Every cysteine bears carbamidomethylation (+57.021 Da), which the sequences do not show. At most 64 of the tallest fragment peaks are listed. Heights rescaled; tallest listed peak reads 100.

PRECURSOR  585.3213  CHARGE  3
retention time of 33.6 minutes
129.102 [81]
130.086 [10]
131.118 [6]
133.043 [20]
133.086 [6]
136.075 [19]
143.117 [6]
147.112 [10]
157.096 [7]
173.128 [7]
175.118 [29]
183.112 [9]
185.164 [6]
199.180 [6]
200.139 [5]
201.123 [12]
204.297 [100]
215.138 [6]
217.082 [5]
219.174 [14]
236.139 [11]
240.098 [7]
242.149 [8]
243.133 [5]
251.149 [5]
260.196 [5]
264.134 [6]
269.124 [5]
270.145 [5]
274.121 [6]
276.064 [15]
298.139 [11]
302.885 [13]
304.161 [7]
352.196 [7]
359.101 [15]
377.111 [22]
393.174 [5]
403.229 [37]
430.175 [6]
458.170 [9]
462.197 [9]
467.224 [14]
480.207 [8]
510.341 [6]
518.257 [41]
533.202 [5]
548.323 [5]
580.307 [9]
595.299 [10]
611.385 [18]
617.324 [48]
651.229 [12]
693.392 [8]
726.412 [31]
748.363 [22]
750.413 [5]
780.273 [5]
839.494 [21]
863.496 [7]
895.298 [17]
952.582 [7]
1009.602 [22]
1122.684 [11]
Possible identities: none found
Measured neutral mass: 1752.942 Da

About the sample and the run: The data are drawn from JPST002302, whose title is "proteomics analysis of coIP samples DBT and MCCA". The specimen is from Mus musculus. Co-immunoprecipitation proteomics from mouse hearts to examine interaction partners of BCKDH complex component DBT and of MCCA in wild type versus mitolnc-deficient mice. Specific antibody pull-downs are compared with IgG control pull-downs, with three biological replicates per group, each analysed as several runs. Sample details: treatment: anti-MCCA antibody pull-down. Digestion: trypsin. Run on Q Exactive, fragmented with HCD.